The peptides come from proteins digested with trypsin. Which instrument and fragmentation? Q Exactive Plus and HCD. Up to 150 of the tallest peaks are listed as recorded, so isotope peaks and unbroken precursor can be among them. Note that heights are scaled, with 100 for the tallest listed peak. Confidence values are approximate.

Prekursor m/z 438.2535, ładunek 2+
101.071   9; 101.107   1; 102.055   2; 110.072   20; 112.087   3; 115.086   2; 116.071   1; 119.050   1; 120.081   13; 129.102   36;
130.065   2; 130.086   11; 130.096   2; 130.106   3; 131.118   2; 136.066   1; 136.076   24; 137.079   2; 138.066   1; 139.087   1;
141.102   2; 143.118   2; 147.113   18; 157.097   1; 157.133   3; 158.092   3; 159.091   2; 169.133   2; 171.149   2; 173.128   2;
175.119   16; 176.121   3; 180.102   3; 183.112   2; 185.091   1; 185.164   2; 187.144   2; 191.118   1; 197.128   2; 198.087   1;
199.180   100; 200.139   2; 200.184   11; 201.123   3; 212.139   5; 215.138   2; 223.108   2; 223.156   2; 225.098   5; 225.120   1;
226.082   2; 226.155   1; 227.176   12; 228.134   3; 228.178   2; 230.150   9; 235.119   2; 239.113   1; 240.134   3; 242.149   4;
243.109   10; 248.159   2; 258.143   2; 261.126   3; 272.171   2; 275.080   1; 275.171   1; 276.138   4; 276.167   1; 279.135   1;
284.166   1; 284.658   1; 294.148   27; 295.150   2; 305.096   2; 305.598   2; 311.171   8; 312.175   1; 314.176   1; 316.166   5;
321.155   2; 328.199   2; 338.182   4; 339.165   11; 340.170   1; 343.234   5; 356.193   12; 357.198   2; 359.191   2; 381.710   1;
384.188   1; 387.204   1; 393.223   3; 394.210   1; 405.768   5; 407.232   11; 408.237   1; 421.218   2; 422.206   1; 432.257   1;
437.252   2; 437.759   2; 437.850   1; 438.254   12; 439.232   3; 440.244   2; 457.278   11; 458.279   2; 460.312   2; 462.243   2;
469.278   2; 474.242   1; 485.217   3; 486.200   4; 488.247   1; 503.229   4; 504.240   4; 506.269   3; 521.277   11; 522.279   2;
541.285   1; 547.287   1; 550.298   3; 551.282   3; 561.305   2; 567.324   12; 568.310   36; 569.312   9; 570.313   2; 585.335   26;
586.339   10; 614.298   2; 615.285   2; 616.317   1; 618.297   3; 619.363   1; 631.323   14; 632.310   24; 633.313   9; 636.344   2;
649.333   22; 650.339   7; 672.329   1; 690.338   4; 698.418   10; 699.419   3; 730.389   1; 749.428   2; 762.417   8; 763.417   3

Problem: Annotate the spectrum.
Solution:
  147.113 y1 +K
  294.148 y2 +M(ox)
  407.232 y3 +I
  521.277 y4 +N
  649.333 y5 +Q
  762.417 y6 +I
  381.710 y6²⁺
  227.176 b2 +LI
  469.278 b4 +QN
  129.102 y1-H2O
  130.086 y1-NH3
  230.150 y2-CH4SO
  276.138 y2-H2O
  343.234 y3-CH4SO
  457.278 y4-CH4SO
  585.335 y5-CH4SO
  632.310 y5-NH3
  698.418 y6-CH4SO
  199.180 a2
  438.254 p²⁺
  356.193 int IQN
  503.229 int QNIM(ox)
  101.071 imm(Q)
  101.107 imm(K)
  200.184 a2+i
  228.178 b2+i
  295.150 y2+i
  357.198 int IQN+i
  408.237 y3+i
  458.279 y4-CH4SO+i
  522.279 y4+i
  586.339 y5-CH4SO+i
  633.313 y5-NH3+i
  650.339 y5+i
  699.419 y6-CH4SO+i
  763.417 y6+i

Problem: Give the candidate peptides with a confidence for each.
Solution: {"LIQNIM(ox)K": 0.99}